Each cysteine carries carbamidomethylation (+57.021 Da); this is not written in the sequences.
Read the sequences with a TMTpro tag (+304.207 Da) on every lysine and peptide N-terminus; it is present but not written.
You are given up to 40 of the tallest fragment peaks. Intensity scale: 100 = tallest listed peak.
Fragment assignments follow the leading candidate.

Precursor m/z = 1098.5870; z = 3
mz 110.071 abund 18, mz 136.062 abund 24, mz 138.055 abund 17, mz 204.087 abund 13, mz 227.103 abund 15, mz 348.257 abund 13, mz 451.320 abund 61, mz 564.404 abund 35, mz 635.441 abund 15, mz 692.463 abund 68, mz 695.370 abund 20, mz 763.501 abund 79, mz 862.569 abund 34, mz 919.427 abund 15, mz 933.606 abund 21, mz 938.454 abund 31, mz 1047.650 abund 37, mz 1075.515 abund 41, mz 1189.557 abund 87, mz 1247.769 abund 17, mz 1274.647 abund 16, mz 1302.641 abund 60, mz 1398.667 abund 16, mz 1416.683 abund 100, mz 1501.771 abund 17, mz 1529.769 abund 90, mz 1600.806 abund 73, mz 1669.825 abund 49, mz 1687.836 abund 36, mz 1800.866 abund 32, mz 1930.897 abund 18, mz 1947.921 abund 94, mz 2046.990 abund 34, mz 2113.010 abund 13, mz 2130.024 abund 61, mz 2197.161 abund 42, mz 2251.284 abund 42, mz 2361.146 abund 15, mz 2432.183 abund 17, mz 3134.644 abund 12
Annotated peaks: 451.320 is y1 +K; 564.404 is y2 +L; 635.441 is y3 +A; 692.463 is y4 +G; 763.501 is y5 +A; 862.569 is y6 +V; 933.606 is y7 +A; 1047.650 is y8 +N; 1247.769 is y10 +TV; 695.370 is b3 +QFD; 938.454 is b5 +QD; 1075.515 is b6 +H; 1189.557 is b7 +N; 1302.641 is b8 +I; 1416.683 is b9 +N; 1529.769 is b10 +L; 1600.806 is b11 +A; 1687.836 is b12 +S; 1947.921 is b14 +ME; 2046.990 is b15 +V; 2361.146 is b18 +TVN; 2432.183 is b19 +A; 1398.667 is b9-18; 1669.825 is b12-18; 1800.866 is b13-18; 1930.897 is b14-17; 2130.024 is b16-18; 1274.647 is a8; 1501.771 is a10; 110.071 is immonium H
Sequence: QFDQDHNINLASMEVTVNAVAGALK
Posterior probability: 99%
PTMs: only the fixed ones
Molecular formula: C131[13C]14H235N35[15N]4O45S
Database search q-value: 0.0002
Organism: Rattus norvegicus
Residues whose order the peaks leave open: Q1-D3, Q4-D5, M13-E14, T16-V17

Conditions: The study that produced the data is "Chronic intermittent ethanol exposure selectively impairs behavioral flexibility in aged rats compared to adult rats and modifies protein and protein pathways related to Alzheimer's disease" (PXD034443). Biological source: Rattus norvegicus. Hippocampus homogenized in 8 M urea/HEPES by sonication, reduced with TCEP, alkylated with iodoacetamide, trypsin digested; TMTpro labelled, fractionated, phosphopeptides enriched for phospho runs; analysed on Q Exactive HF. Sample details: material: hippocampus; time: aged (70 weeks old at start); tmt mix: ethanol gavage and water gavage rats; fraction: 7. Protein cleavage by trypsin. The mass spectrometer used for acquisition was Q Exactive HF.